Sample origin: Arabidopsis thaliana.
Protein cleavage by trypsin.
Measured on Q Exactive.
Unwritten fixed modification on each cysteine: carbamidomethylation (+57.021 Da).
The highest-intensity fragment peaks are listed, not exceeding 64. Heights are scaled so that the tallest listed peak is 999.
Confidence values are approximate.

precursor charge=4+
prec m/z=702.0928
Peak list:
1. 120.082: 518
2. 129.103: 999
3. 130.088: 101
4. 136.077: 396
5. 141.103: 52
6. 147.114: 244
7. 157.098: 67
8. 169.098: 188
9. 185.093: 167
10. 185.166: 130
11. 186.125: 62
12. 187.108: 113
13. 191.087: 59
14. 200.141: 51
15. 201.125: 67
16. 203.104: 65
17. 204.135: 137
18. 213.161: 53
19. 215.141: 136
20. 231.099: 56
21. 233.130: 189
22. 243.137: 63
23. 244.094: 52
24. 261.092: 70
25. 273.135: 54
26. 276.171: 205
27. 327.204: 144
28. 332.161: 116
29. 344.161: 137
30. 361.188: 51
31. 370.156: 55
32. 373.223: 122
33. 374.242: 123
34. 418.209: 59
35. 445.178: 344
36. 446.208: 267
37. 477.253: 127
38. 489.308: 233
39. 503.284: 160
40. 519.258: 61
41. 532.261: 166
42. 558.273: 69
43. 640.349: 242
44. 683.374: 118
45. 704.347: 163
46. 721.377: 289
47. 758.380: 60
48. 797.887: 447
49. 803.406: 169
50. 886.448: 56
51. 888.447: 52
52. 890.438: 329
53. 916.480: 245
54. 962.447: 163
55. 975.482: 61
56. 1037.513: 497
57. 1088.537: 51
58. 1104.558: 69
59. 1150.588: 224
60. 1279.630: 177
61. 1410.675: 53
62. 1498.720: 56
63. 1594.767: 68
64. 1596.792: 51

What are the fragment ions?
147.114 (y1), 204.135 (y2), 374.242 (y4), 503.284 (y5), 640.349 (y6), 803.406 (y7), 890.438 (y8), 1037.513 (y9), 519.258 (y9++), 1150.588 (y10), 1279.630 (y11), 1410.675 (y12), 1594.767 (y14), 797.887 (y14++), 532.261 (y14+++), 276.171 (b2), 373.223 (b3), 721.377 (b6), 361.188 (b6++), 129.103 (y1-H2O), 130.088 (y1-NH3), 186.125 (y2-H2O), 187.108 (y2-NH3), 243.137 (y5-H2O++), 704.347 (b6-NH3), 141.103 (internal-PA-CO), 157.098 (internal-PS-CO), 169.098 (internal-PA), 185.093 (internal-PS), 203.104 (internal-TE-CO), 231.099 (internal-TE), 261.092 (internal-ME), 332.161 (internal-PAY), 445.178 (internal-EPSM), 446.208 (internal-PAYN), 120.082 (imm. F), 136.077 (imm. Y)

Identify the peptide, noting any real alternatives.
FKPAYNPYTEPSMEIFSYHEGLGK
Estimated probability: 99%